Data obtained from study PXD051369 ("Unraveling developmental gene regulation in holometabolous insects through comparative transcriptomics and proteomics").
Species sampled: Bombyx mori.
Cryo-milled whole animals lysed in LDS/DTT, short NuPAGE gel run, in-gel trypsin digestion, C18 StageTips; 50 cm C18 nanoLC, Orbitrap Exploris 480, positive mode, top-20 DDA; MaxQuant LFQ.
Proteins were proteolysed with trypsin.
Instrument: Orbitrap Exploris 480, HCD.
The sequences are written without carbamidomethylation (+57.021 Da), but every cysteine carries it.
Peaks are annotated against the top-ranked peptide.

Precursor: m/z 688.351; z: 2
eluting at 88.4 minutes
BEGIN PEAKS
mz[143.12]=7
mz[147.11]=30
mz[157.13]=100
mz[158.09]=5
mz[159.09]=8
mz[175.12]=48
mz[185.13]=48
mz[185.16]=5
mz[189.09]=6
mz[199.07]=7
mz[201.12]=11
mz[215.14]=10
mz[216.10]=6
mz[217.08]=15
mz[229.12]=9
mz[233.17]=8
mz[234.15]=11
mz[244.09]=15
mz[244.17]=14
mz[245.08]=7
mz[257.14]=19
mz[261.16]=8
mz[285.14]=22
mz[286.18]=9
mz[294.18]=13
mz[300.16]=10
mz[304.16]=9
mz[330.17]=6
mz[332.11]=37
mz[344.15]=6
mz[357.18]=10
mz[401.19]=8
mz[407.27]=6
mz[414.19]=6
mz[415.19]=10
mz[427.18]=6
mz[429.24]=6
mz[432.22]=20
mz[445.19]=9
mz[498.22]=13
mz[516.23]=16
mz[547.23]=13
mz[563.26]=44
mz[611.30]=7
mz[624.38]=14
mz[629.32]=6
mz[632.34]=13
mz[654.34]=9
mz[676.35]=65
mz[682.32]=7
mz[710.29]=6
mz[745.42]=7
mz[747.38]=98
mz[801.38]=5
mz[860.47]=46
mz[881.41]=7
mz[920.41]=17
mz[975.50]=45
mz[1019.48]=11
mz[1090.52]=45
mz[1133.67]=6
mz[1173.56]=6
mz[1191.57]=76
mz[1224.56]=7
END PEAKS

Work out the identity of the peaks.
157.13 (a2) | 747.38 (y6) | 1191.57 (y10) | 676.35 (y5) | 175.12 (y1) | 185.13 (b2) | 860.47 (y7) | 1090.52 (y9) | 975.50 (y8) | 563.26 (y4) | 332.11 (internal-TDD) | 432.22 (y3) | 516.23 (b5) | 217.08 (internal-TD) | 498.22 (b5-18) | 201.12 (internal-DL-28) | 300.16 (internal-DLA) | 215.14 (internal-LT) | 304.16 (y2) | 229.12 (internal-DL) | 286.18 (b3) | 445.19 (internal-LTDD) | 199.07 (internal-TD-18) | 611.30 (b6-18) | 344.15 (internal-DDL) | 629.32 (b6) | 189.09 (internal-TD-28) | 1173.56 (y10-18) | 330.17 (internal-LTD) | 158.09 (y1-17)

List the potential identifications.
ALTDDLALMQER
Reliability: very high, 99%
Could also be: none found

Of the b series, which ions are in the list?
b2, b3, b5 and b6.

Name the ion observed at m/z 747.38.
m/z 747.38 = y6; the last 6 residues (ALMQER), charge 1+.

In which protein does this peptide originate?
Epidermal growth factor receptor substrate 15-like 1 (A0A8R2R4L5), residues 527 to 538; number of other genes with the same peptide: 3.